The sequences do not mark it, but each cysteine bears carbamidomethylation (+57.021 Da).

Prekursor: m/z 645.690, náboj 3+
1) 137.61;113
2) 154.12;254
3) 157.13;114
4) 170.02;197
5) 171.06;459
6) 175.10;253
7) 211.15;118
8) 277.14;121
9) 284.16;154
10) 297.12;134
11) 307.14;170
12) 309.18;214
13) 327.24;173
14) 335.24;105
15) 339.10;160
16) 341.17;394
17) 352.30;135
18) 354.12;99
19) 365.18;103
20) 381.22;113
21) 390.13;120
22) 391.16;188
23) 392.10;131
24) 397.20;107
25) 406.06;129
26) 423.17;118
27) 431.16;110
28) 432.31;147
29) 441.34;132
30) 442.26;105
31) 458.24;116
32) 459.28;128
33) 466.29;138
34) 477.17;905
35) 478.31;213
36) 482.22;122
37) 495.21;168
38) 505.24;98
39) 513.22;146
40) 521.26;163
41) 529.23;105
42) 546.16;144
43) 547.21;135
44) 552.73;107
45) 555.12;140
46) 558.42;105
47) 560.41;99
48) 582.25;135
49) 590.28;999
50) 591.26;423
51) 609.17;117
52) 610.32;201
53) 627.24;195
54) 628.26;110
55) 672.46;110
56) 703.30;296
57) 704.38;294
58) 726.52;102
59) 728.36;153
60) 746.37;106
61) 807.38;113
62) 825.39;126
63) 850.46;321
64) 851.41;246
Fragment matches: 175.10 = y_1, 390.13 = y_3, 477.17 = y_4, 590.28 = y_5, 703.30 = y_6, 850.46 = y_7, 171.06 = b_2, 284.16 = b_3, 397.20 = b_4, 728.36 = b_7, 825.39 = b_8, 807.38 = b_8-H2O, 478.31 = y_4 isotope, 591.26 = y_5 isotope
What it could be:
#1 LGLLDESPIFFILSNTR	high, 99%
Calculated monoisotopic mass: 1934.0513 Da
Cleavages seen: 11 of 16
From protein: Type III effector Hrp-dependent outers (Tery_1764, Q114Q0)
Location: 37-53
Measured neutral mass: 1934.048 Da
Residues whose order the peaks leave open: L1-G2, D5-S7, I9-F10, N15-T16

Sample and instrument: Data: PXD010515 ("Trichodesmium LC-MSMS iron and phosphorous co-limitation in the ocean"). The sample is from Trichodesmium erythraeum IMS101. Sample details: strain: IMS101. Digested with trypsin. Mass spectrometer used: Orbitrap Fusion. Fragment m/z values are accurate only to about 0.5.